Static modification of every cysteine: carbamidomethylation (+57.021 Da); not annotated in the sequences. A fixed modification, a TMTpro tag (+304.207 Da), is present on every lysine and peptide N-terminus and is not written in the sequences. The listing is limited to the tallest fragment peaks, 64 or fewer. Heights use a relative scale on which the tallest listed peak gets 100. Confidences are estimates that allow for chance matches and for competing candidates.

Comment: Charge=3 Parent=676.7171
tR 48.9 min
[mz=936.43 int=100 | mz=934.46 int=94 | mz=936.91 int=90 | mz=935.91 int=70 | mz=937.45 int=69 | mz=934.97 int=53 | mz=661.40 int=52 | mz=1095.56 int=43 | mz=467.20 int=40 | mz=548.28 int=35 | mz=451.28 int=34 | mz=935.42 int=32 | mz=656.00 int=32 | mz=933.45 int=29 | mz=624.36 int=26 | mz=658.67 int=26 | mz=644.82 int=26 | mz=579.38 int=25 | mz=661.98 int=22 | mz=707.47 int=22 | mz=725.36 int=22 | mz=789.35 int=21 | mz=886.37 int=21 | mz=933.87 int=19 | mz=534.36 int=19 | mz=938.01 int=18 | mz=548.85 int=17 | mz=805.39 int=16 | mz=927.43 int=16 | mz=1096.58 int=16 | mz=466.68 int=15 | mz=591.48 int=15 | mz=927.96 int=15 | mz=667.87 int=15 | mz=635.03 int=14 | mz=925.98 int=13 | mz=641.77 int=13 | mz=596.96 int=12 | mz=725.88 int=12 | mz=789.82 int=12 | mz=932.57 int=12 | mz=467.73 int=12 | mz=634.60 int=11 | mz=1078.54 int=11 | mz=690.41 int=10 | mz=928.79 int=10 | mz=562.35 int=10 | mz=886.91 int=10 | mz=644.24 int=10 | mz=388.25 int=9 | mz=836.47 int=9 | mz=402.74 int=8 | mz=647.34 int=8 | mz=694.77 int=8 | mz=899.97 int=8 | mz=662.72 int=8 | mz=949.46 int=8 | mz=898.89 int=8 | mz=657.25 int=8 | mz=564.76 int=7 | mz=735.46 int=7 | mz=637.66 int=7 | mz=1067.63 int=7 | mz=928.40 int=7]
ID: RLTEQYPEQQK (prob. 99%)
Molecular formula: C77[13C]14H148N20[15N]4O27
Matched intensity: 27%
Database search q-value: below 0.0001
Protein match: NADH-quinone oxidoreductase subunit I (nuoI, A0A291QE48)
Organism: Streptomyces formicae
Stretches of unproven order: R1-E4
Interpreted peaks: [(661.40, "b8++"), (1095.56, "b6"), (548.28, "b6++"), (451.28, "y1"), (933.45, "y5"), (579.38, "y2"), (707.47, "y3"), (725.36, "b9++"), (789.35, "b10++"), (466.68, "b5++"), (596.96, "b7++"), (932.57, "b5"), (1078.54, "y6-H2O or b6-NH3"), (690.41, "y3-NH3"), (562.35, "y2-NH3"), (836.47, "y4"), (402.74, "b4++"), (647.34, "a3"), (1067.63, "a6")]

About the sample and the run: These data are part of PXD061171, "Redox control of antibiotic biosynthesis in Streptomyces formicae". Sample from Streptomyces formicae. Experimental condition: material: whole-cell biomass; medium: SFM agar; time: 5 days growth. The protease here was trypsin. The fragmentation method was CID, and the measurements were made on Orbitrap Eclipse. Fragment tolerance: 0.5 m/z.